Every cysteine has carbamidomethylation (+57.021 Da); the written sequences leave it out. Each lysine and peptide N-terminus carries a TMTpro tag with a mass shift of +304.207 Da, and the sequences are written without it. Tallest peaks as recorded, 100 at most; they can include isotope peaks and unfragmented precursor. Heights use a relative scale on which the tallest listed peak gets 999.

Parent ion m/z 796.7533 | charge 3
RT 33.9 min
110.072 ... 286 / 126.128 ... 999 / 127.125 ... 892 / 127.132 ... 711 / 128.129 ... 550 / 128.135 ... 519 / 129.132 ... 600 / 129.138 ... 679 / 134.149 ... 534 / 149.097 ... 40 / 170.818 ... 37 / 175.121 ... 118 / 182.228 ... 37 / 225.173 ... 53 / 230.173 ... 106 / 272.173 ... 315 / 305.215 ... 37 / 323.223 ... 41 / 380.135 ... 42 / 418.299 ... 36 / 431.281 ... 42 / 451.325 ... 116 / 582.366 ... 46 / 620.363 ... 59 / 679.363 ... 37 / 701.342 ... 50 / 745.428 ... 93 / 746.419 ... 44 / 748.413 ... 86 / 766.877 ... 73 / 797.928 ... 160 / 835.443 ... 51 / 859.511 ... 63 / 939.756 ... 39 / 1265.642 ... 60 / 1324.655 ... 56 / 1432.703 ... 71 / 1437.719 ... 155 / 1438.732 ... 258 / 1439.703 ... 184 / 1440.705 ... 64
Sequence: SLDGASVSENHEIYMK 0.90
Modified residues: only the fixed ones
Molecular formula: C91[13C]14H168N22[15N]4O34S
Calculated monoisotopic mass: 2387.2288 Da
Bond coverage: 7 of 15
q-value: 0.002
Order not shown by the fragments: S1-D3, G4-A5, V7-H11, E12-I13
Identified fragments: imm(H) at 110.072; reporter at 126.128; reporter at 127.125; reporter at 127.132; reporter at 128.129; reporter at 128.135; reporter at 129.132; reporter at 129.138; reporter at 134.149; whole tag at 305.215; y1 at 451.325; y2 at 582.366; b3 at 620.363; b11²⁺ at 701.342; y3 at 745.428; b5 at 748.413; b6 at 835.443; y9-NH3 at 1437.719; y9-NH3 isotope at 1438.732

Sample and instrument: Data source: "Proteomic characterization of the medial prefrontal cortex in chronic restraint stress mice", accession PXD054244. Source species: Mus musculus. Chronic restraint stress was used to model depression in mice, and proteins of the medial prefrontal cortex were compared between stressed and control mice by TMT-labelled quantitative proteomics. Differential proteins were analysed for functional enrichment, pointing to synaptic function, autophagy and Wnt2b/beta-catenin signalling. Recorded for this sample: material: medial prefrontal cortex. Enzyme used for proteolysis: trypsin. Which instrument? Orbitrap Fusion Lumos.